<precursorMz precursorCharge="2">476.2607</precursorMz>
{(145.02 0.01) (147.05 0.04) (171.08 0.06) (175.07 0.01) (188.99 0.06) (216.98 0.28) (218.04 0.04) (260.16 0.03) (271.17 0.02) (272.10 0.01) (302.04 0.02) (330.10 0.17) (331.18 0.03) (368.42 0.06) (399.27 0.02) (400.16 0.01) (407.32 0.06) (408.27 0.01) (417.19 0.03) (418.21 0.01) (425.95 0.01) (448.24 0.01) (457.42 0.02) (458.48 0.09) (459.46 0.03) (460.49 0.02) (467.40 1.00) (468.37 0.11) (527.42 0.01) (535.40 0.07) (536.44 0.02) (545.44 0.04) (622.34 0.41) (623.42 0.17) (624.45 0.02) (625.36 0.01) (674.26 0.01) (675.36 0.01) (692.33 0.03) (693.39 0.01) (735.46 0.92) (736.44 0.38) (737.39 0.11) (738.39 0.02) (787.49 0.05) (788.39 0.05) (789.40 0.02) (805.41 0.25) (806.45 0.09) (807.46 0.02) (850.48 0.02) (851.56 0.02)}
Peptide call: TDLSQFIK, probability 99%
Mods: none | Theoretical neutral mass: 950.5073 Da | Intensity explained: 85% | Observed mass: 950.507 Da
Matched peaks: 147.05 (y1) | 188.99 (a2) | 216.98 (b2) | 260.16 (y2) | 302.04 (a3) | 330.10 (b3) | 368.42 (y6++) | 407.32 (y3) | 408.27 (y3 isotope) | 417.19 (b4) | 418.21 (b4 isotope) | 467.40 (precursor-H2O++) | 535.40 (y4) | 536.44 (y4 isotope) | 545.44 (b5) | 622.34 (y5) | 623.42 (y5 isotope) | 692.33 (b6) | 693.39 (b6 isotope) | 735.46 (y6) | 736.44 (y6 isotope) | 787.49 (b7-H2O) | 788.39 (b7-NH3) | 789.40 (b7-NH3 isotope) | 805.41 (b7) | 806.45 (b7 isotope)

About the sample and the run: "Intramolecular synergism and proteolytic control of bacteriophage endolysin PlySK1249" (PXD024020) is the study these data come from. Species listed for the study: Streptococcus agalactiae FSL S3-026 and Streptococcus dysgalactiae subsp. equisimilis SK1249. The study examines how the multidomain architecture of the Streptococcus dysgalactiae phage endolysin PlySK1249 (amidase, LysM binding and CHAP endopeptidase domains) contributes to lysis and how host cell wall proteases cleave it. LC-MS/MS was used for three purposes: peptidoglycan digests from the full enzyme and truncated constructs, gel bands of proteolysed endolysin, and size-exclusion fractions of a cell wall protein extract, to identify the proteases. The peptides result from digestion with trypsin. MS2 resolution: low (0.5 m/z tolerance).